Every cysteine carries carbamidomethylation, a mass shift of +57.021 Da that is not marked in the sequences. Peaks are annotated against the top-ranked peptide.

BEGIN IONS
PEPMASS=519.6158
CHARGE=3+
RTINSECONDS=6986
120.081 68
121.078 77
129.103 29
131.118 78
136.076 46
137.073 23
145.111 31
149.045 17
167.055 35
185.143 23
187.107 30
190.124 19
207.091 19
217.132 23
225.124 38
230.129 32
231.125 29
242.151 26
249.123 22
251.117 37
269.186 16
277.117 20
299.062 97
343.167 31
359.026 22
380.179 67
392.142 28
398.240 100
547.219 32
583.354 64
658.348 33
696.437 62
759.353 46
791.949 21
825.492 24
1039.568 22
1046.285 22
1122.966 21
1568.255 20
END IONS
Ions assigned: 398.240 is y4, 583.354 is y6, 696.437 is y7, 825.492 is y8, 1039.568 is y10, 658.348 is y12++, 242.151 is b2, 129.103 is y1-H2O, 225.124 is b2-NH3, 120.081 is imm(F)
ID: LQFEDVELGKPGPK
P(correct): 90%
Mods: none | Formula: C71H113N17O22 | Matched intensity: 32% | Backbone bonds with an ion: 6 of 13 | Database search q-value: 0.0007 | Source protein: Probable quinone oxidoreductase (LOC112279959, A9S4A9) | Location: 16-29 | Species: Physcomitrium patens | Residues the ladder does not order: L1-Q2, F3-E4, D5-V6, G9-K10, P11-K14

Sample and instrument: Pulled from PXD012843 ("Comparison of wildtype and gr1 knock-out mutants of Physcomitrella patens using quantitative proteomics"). Organism: Physcomitrium patens. Proteolytic enzyme: trypsin. The measurements used Q Exactive as the mass spectrometer and HCD for fragmentation.